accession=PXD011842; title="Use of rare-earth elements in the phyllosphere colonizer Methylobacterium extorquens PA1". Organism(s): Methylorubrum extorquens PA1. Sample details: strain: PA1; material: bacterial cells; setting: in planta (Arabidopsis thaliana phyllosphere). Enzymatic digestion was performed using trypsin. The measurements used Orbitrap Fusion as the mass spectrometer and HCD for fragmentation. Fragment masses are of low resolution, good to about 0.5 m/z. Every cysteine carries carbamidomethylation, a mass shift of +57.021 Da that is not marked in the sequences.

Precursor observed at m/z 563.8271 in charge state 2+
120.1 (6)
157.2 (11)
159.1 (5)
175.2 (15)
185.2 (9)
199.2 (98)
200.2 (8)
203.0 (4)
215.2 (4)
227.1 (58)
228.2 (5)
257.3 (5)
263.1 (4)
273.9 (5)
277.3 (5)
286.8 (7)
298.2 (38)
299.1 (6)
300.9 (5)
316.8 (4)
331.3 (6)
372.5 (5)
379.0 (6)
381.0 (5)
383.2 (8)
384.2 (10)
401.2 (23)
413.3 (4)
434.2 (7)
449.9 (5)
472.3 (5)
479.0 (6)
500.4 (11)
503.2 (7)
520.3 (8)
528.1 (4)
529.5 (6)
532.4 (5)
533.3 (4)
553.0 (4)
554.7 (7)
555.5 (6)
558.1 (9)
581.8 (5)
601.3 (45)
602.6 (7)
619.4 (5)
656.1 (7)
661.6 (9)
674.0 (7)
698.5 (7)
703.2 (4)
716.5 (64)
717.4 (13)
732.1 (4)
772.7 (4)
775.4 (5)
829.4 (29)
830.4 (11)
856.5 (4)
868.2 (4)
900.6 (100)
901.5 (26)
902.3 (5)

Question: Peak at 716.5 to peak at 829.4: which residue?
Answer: The match is leucine or isoleucine (L/I): gap 112.9, residue mass 113.1.

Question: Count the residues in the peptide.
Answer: Peptide length = 10 residues.

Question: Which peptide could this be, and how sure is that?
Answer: IIAIDTVPER
Probability correct: 99%

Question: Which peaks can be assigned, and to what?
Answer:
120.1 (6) unknown
157.2 (11) y1-H2O
159.1 (5) unknown
175.2 (15) y1
185.2 (9) unknown
199.2 (98) a2
200.2 (8) unknown
203.0 (4) unknown
215.2 (4) unknown
227.1 (58) b2
228.2 (5) unknown
257.3 (5) unknown
263.1 (4) unknown
273.9 (5) unknown
277.3 (5) unknown
286.8 (7) unknown
298.2 (38) b3
299.1 (6) unknown
300.9 (5) unknown
316.8 (4) unknown
331.3 (6) unknown
372.5 (5) unknown
379.0 (6) unknown
381.0 (5) unknown
383.2 (8) unknown
384.2 (10) y3-NH3
401.2 (23) y3
413.3 (4) unknown
434.2 (7) unknown
449.9 (5) unknown
472.3 (5) unknown
479.0 (6) unknown
500.4 (11) y4
503.2 (7) unknown
520.3 (8) unknown
528.1 (4) unknown
529.5 (6) unknown
532.4 (5) unknown
533.3 (4) unknown
553.0 (4) unknown
554.7 (7) unknown
555.5 (6) unknown
558.1 (9) unknown
581.8 (5) unknown
601.3 (45) y5
602.6 (7) unknown
619.4 (5) unknown
656.1 (7) unknown
661.6 (9) unknown
674.0 (7) unknown
698.5 (7) unknown
703.2 (4) unknown
716.5 (64) y6
717.4 (13) y6 isotope
732.1 (4) unknown
772.7 (4) unknown
775.4 (5) unknown
829.4 (29) y7
830.4 (11) y7 isotope
856.5 (4) unknown
868.2 (4) unknown
900.6 (100) y8
901.5 (26) y8 isotope
902.3 (5) unknown